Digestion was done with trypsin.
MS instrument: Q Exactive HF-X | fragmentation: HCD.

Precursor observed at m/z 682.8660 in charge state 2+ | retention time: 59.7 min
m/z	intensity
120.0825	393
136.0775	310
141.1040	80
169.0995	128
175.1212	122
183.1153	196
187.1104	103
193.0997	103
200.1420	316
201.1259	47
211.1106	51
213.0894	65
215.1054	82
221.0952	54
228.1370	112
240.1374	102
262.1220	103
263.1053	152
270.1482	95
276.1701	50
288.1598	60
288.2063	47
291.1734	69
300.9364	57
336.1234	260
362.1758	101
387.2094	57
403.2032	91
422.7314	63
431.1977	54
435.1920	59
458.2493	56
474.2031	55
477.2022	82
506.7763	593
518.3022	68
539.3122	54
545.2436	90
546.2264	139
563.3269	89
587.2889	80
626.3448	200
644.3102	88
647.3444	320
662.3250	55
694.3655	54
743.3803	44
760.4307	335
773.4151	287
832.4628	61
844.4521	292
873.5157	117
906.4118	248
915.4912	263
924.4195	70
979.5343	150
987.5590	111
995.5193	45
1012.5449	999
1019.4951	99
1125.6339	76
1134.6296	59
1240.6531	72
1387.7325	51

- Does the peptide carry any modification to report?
  Negative.

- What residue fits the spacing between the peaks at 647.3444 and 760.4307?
  The observed gap, 113.0863, agrees with the residue mass of leucine or isoleucine (L/I), 113.0841.

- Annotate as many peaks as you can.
  y1 +R = 175.1212, y2 +T = 276.1701, y4 +EI = 518.3022, y5 +E = 647.3444, y6 +I = 760.4307, y7 +L = 873.5157, y8 +N = 987.5590, y9 +F = 1134.6296, b2-H2O = 213.0894, b4-H2O = 474.2031, b5-H2O = 587.2889, immonium F = 120.0825

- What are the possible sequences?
  ETFNLIEEITR
Estimated probability: 99%
Probable second peptide in the scan: QVGYDVFDLPAAFSNHIR (3+, m/z 683.69): b2 = 228.1370, y2 = 288.2063, y4 = 539.3122, y5 = 626.3448, b6 = 662.3250, y6 = 773.4151, y7 = 844.4521, y8 = 915.4912, b8 = 924.4195, y9 = 1012.5449, y10 = 1125.6339, y11 = 1240.6531, y12 = 1387.7325